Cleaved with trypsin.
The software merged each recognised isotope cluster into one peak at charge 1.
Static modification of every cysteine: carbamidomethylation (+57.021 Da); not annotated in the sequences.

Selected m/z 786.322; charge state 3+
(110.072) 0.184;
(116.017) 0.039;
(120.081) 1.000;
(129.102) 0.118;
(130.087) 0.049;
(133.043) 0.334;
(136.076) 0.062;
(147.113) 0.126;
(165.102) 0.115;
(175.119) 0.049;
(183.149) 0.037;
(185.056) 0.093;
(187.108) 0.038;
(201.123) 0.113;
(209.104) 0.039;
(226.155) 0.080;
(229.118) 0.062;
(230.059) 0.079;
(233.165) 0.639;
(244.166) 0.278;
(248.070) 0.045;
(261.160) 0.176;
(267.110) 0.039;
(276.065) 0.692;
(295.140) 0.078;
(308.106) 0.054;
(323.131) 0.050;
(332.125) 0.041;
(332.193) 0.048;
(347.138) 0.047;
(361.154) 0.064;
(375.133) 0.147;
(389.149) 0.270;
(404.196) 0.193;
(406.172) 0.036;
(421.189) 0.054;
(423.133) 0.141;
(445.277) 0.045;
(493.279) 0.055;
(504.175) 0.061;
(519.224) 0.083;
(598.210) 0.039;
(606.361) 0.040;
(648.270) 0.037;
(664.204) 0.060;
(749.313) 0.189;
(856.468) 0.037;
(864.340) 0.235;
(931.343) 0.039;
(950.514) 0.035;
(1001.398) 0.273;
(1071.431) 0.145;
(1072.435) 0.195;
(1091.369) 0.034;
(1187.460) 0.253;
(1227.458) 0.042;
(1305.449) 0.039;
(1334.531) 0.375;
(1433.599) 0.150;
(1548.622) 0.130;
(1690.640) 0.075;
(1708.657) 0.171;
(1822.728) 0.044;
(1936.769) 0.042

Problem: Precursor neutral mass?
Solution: With 1.00728 as the proton mass, (m/z − 1.00728) × 3 = 2355.944 Da.

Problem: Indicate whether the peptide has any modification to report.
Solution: No, there is none to report.

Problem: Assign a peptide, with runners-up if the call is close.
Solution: LFCDICDVFDAHDTEDCPK (prob. 99%)

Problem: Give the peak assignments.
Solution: 147.113 y1+, 244.166 y2+, 404.196 y3+, 519.224 y4+, 648.270 y5+, 749.313 y6+, 864.340 y7+, 1001.398 y8+, 1072.435 y9+, 1187.460 y10+, 1334.531 y11+, 1433.599 y12+, 1548.622 y13+, 1708.657 y14+, 1936.769 y16+, 261.160 b2+, 421.189 b3+, 129.102 y1-H2O+, 130.087 y1-NH3+, 226.155 y2-H2O+, 1690.640 y14-H2O+, 233.165 a2+, 201.123 DI-CO internal, 209.104 AH internal, 229.118 DI internal, 248.070 CD-CO internal, 276.065 CD internal, 308.106 FC internal, 375.133 CDV internal, 389.149 CDI internal, 423.133 FCD internal, 504.175 DICD internal, 110.072 Imm-H, 120.081 Imm-F, 133.043 Imm-C(cam)

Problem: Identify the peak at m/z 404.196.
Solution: Ion: y3+. m/z: 404.196. Corresponds to the last 3 residues (CPK), charge 1+.